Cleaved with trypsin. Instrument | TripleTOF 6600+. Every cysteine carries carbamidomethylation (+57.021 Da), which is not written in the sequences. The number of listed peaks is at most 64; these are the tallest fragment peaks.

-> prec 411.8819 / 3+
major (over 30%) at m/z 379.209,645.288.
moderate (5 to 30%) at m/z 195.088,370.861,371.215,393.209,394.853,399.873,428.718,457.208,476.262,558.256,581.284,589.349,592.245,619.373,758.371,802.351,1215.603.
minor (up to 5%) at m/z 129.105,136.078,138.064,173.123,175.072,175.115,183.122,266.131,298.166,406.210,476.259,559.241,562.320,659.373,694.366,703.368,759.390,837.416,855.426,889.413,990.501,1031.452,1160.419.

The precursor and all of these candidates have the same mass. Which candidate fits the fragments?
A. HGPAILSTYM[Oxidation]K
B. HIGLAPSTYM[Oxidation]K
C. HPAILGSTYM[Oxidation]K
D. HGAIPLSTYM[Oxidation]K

HGAIPLSTYM[Oxidation]K, option D.

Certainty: almost certain
Fragment matches: 136.078 is imm Y; 195.088 is b2; 379.209 is b4; 406.210 is prec-NH3(3+); 457.208 is y3; 476.262 is b5; 558.256 is y4; 589.349 is b6; 645.288 is y5; 758.371 is y6; 837.416 is y7-H2O; 855.426 is y7